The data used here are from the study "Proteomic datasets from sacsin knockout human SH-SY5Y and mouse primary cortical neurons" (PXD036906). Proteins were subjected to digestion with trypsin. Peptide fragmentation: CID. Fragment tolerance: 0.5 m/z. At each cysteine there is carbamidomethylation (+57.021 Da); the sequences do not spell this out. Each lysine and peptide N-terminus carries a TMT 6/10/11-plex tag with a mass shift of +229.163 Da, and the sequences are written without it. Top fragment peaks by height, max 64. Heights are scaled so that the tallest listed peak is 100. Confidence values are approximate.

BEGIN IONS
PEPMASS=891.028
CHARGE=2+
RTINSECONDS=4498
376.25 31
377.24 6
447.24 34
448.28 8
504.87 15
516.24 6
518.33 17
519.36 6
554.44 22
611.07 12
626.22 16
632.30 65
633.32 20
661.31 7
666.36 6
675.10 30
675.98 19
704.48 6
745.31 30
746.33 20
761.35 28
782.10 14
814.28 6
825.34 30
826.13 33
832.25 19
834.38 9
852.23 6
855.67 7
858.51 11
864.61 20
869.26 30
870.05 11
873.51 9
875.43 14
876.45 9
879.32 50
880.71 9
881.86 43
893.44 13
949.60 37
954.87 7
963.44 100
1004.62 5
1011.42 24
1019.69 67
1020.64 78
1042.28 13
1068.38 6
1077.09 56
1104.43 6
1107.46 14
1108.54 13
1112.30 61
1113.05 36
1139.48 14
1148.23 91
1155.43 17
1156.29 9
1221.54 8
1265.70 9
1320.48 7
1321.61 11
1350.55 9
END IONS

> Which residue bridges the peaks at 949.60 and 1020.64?
For a gap of 71.04, the match is alanine (A), with residue mass 71.04.

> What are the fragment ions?
626.22 → y5
949.60 → y8 +PLL
1020.64 → y9 +A
1107.46 → y10 +S
554.44 → y10^2+
1265.70 → y12 +GT
516.24 → b3 +SAQ
761.35 → b6 +GTS
832.25 → b7 +A
814.28 → b7-H2O
881.86 → parent-H2O^2+

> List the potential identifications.
1. SAQGTSAPLLPLLQR - 0.99